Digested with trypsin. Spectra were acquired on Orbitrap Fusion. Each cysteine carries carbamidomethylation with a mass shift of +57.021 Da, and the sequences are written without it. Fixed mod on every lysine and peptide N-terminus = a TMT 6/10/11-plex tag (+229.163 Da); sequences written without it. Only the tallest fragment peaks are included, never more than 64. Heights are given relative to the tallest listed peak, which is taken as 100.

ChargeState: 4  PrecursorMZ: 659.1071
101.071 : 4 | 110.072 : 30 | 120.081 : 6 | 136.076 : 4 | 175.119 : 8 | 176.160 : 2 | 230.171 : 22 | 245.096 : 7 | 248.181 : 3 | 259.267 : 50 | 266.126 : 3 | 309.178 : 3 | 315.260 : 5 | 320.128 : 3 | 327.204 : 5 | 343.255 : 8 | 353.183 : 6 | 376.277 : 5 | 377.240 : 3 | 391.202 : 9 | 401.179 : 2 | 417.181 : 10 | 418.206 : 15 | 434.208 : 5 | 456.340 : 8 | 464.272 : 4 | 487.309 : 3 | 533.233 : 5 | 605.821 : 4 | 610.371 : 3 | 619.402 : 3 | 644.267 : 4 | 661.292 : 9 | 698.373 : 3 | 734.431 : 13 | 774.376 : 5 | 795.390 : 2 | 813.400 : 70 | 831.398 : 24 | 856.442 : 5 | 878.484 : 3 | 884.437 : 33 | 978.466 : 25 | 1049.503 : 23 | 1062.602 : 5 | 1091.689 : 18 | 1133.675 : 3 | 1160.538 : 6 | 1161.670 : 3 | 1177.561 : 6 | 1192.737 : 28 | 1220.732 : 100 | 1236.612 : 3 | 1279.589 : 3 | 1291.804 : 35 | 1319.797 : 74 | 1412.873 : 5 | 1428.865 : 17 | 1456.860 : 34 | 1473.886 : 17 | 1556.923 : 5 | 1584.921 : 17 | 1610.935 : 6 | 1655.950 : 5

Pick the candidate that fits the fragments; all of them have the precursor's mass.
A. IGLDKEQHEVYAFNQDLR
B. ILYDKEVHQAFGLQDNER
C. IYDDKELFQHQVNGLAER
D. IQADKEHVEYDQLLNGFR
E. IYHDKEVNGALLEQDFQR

Option B.

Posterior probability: 0.99
Annotated peaks:
ion	m/z
y_1	175.119
y_3	418.206
y_4	533.233
y_5	661.292
y_6	774.376
y_7	831.398
y_8	978.466
y_9	1049.503
y_10	1177.561
b_1	343.255
b_2	456.340
b_3	619.402
b_4	734.431
b_5	1091.689
b_6	1220.732
b_7	1319.797
b_8	1456.860
b_9	1584.921
b_10	1655.950
y_3-NH3	401.179
y_5-NH3	644.267
y_10-NH3	1160.538
a_1	315.260
a_6	1192.737
a_7	1291.804
a_8	1428.865
a_9	1556.923
internal-HQ	266.126
internal-KE	487.309
Q immonium	101.071
H immonium	110.072
F immonium	120.081
Y immonium	136.076
intact tag	230.171